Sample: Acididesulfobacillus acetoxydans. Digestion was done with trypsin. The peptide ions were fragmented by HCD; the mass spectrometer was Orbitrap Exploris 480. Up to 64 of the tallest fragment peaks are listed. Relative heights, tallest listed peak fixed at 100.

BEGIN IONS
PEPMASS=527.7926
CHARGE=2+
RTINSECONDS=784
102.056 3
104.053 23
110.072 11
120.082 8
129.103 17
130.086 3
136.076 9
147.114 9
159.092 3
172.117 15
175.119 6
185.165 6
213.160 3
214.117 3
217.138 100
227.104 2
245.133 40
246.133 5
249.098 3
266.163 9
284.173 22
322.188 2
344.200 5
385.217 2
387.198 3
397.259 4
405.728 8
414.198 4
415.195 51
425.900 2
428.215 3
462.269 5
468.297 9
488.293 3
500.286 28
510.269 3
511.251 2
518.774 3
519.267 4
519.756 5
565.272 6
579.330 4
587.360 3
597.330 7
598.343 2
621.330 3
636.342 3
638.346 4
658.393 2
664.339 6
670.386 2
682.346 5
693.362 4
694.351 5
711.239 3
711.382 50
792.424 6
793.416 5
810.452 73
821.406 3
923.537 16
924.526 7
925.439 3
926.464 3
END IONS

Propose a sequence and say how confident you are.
{"MLVNEALHK": "99%"}

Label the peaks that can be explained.
217.138 a2, 810.452 y7, 711.382 y6, 245.133 b2, 104.053 immonium M, 284.173 y2, 129.103 y1-H2O, 923.537 y8, 110.072 immonium H, 266.163 y2-H2O, 147.114 y1, 468.297 y4, 405.728 y7++, 185.165 LV-CO internal, 462.269 y8++, 793.416 y7-NH3, 344.200 b3, 694.351 y6-NH3, 397.259 y3, 579.330 y5-H2O, 414.198 VNEA internal, 130.086 y1-NH3, 102.056 immonium E, 428.215 NEAL internal, 213.160 LV internal, 322.188 ALH internal